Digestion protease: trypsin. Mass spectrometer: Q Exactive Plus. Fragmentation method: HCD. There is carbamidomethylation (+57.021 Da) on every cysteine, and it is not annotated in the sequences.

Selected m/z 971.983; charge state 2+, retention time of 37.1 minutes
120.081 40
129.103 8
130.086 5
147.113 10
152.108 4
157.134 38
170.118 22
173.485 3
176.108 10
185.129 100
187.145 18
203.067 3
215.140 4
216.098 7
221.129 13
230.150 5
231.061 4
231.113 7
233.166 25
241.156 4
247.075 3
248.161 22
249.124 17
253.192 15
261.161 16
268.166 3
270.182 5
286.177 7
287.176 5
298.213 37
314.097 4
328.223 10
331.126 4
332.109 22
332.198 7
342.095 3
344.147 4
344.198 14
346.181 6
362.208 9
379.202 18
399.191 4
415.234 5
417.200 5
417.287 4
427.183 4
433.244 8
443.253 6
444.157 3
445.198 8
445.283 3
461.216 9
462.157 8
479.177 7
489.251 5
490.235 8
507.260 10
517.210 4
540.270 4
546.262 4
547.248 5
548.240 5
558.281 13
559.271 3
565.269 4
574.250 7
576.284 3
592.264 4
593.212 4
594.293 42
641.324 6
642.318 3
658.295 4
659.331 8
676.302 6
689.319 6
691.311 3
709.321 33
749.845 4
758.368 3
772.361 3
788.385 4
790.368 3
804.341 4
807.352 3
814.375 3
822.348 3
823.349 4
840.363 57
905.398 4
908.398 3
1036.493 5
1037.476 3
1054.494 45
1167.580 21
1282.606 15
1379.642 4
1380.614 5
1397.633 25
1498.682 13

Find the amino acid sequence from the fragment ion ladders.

Precursor: m/z 971.983; charge: 2+; neutral mass: 1941.951 Da.

The y series is read from the C-terminus and starts from water plus a proton (19.018):
y1 147.113: +128.095 = K
y2 248.161: +101.048 = T
y3 379.202: +131.041 = M
y4 507.260: +128.058 = Q
y5 594.293: +87.033 = S
y6 709.321: +115.028 = D
y7 840.363: +131.042 = M
y(n) 1054.494: +214.131 = a mass that would fit L/I + T
y(n) 1167.580: +113.086 = L/I
y(n) 1282.606: +115.026 = D
y(n) 1397.633: +115.027 = D
y(n) 1498.682: +101.049 = T
What remains between the final y ion and the whole peptide (MH+)? 444.28 = residues not identified by this step

b series (read from the N-terminus; start 1.007, a proton):
b2 185.129: +184.122 = a mass that would fit A + L/I
b3 298.213: +113.084 = L/I
b4 445.283: +147.070 = F

The steps fix <gap 184.122>LFTDDL<gap 214.131>MDSQMTK, where a mass stands for residues that they leave open. L = Leu or Ile.

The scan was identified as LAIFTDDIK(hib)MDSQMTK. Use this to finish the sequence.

184.122 = LA (calculated 184.121)
214.131 = K(hib) (calculated 214.132)
Calculated mass 1941.943 Da; observed 1941.951 Da.

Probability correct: 90%
Identified fragments: y1+ at 147.113, y2+ at 248.161, y3+ at 379.202, y4+ at 507.260, y5+ at 594.293, y6+ at 709.321, y7+ at 840.363, y8+ at 1054.494, y9+ at 1167.580, y10+ at 1282.606, y11+ at 1397.633, y12+ at 1498.682, y12++ at 749.845, b2+ at 185.129, b3+ at 298.213, b4+ at 445.283, y1-H2O+ at 129.103, y1-NH3+ at 130.086, y2-H2O+ at 230.150, y4-H2O+ at 489.251, y4-NH3+ at 490.235, y5-H2O+ at 576.284, y6-H2O+ at 691.311, y7-H2O+ at 822.348, y8-NH3+ at 1037.476, y11-NH3+ at 1380.614, y13-H2O++ at 814.375, b7-H2O+ at 758.368, a2+ at 157.134, a4+ at 417.287, int. DS at 203.067, int. SQ at 216.098, int. FT-CO at 221.129, int. DD at 231.061, int. FT-H2O at 231.113, int. IF-CO at 233.166, int. MD at 247.075, int. FT at 249.124, int. IF at 261.161, int. TDD-H2O at 314.097, int. IK(hib) at 328.223, int. DSQ at 331.126, int. TDD at 332.109, int. AIF at 332.198, int. DDI at 344.147, int. IFT-H2O at 344.198, int. K(hib)M at 346.181, int. IFT at 362.208, int. AIFT at 433.244, int. DIK(hib) at 443.253, int. TDDI at 445.198, int. FTDD at 479.177, int. K(hib)MDS at 548.240, int. DDIK(hib) at 558.281, imm. F at 120.081